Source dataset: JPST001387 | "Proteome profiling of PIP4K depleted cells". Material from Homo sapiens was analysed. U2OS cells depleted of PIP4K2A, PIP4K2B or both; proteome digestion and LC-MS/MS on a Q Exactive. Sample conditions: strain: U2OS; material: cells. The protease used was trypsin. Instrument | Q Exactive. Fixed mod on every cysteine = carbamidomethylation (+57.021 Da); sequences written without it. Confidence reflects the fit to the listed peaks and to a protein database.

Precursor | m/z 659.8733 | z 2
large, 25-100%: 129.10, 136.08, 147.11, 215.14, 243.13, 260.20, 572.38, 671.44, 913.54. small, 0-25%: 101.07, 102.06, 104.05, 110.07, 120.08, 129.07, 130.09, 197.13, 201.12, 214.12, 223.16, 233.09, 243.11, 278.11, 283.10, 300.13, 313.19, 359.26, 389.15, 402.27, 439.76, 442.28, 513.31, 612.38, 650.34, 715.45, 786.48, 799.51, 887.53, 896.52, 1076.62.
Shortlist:
  EIYNQVNVVLK 99%
PTMs: none
Backbone bonds with an ion: 8 of 10
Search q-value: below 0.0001
Source protein: CYFIP-related Rac1 interactor B (CYRIB, Q9NUQ9)
Residues: 34-44
Taxon: Homo sapiens
Stretches of unproven order: E1-I2, N7-V8
Annotation: 147.11 [y1]; 260.20 [y2]; 359.26 [y3]; 572.38 [y5]; 671.44 [y6]; 799.51 [y7]; 913.54 [y8]; 1076.62 [y9]; 243.13 [b2]; 129.10 [y1-H2O]; 130.09 [y1-NH3]; 896.52 [y8-NH3]; 102.06 [a1]; 215.14 [a2]; 214.12 [VN internal]; 243.11 [NQ internal]; 278.11 [YN internal]; 313.19 [VNV internal]; 101.07 [Q immonium]; 136.08 [Y immonium]